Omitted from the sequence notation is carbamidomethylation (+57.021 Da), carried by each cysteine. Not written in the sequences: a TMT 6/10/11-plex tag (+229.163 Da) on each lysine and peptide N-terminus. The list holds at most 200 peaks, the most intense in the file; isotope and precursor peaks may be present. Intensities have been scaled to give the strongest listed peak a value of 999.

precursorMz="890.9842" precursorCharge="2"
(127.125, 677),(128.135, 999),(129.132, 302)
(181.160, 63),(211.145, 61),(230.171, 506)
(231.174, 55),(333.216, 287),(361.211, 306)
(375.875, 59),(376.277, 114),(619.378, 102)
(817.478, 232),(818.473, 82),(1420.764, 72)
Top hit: MPLYETPTGWK, fairly confident, 90%
Calculated monoisotopic mass: 1779.9635 Da; Protein: Phosphoglucomutase-1 (pgm1, Q7SXW7); Position in protein: 349-359; Taxon: Danio rerio; Stretches of unproven order: P2-T6, P7-T8, G9-W10
Ion assignments:
reporter ion	127.125
reporter ion	128.135
reporter ion	129.132
internal PL	211.145
cleaved tag	230.171
cleaved tag iso1	231.174
a1	333.216
b1	361.211
y1	376.277
y3	619.378
y5	817.478
y10	1420.764

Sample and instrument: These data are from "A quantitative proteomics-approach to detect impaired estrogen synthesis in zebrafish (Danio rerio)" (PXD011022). The sample under study is from Danio rerio. Zebrafish were exposed for 21 days to the aromatase inhibitor fadrozole at 0, 0.1, 1 and 10 µg/L in a fish short-term reproduction assay to link aromatase inhibition with reproductive effects. Liver and gonad proteomes of each sex were quantified by TMT-6plex, with the dose groups and replicates pooled into one multiplexed run per tissue. Experimental condition: material: liver; time: 21 days exposure. Peptides were produced with trypsin as the protease. The instrument used was Q Exactive.